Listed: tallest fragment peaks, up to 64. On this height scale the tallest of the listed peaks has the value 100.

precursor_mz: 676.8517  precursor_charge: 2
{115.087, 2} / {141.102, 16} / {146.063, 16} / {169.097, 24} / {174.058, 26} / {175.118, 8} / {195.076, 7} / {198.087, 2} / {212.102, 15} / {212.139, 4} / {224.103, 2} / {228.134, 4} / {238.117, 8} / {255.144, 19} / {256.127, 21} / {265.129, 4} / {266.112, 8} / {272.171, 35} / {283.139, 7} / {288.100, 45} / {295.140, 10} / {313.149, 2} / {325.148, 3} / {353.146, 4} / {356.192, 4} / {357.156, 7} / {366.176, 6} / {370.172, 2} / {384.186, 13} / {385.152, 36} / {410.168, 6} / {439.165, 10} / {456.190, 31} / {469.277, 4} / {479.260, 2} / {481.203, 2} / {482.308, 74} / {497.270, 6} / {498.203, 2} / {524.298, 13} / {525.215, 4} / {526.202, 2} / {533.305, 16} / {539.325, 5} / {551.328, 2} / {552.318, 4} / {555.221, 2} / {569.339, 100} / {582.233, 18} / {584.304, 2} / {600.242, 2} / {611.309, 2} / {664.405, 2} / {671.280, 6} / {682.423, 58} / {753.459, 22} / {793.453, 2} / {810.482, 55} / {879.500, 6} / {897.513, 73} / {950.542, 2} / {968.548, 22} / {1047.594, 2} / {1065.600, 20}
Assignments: 175.118 = y1 +R, 272.171 = y2 +P, 482.308 = y4 +PL, 569.339 = y5 +S, 682.423 = y6 +L, 753.459 = y7 +A, 810.482 = y8 +G, 897.513 = y9 +S, 968.548 = y10 +A, 1065.600 = y11 +P, 533.305 = y11++, 174.058 = b1 +(+42.01)-M, 288.100 = b2 +N, 385.152 = b3 +P, 456.190 = b4 +A, 600.242 = b6 +SG, 671.280 = b7 +A, 255.144 = y2-NH3, 551.328 = y5-H2O, 552.318 = y5-NH3, 793.453 = y8-NH3, 879.500 = y9-H2O, 950.542 = y10-H2O, 1047.594 = y11-H2O, 524.298 = y11-H2O++, 439.165 = b4-NH3, 525.215 = b5-H2O, 582.233 = b6-H2O, 146.063 = a1, 357.156 = a3, 141.102 = internal PA-CO, 169.097 = internal PA, 212.102 = internal NP, 238.117 = internal PAS-H2O, 256.127 = internal PAS, 283.139 = internal NPA, 313.149 = internal PASG, 370.172 = internal NPAS, 384.186 = internal PASGA, 497.270 = internal PASGAL
Ranking:
1. (+42.01)-MNPASGALSPLPR: confident
Molecular formula: C58H97N17O18S | Theoretical neutral mass: 1351.6918 Da | Error: -2.2 ppm | Intensity explained: 90% | Observed mass: 1351.689 Da | Order not fixed by the main ion series: P10-L11

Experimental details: The sample was sourced from Homo sapiens. The protein sample was treated with trypsin for digestion. Fragmentation = HCD.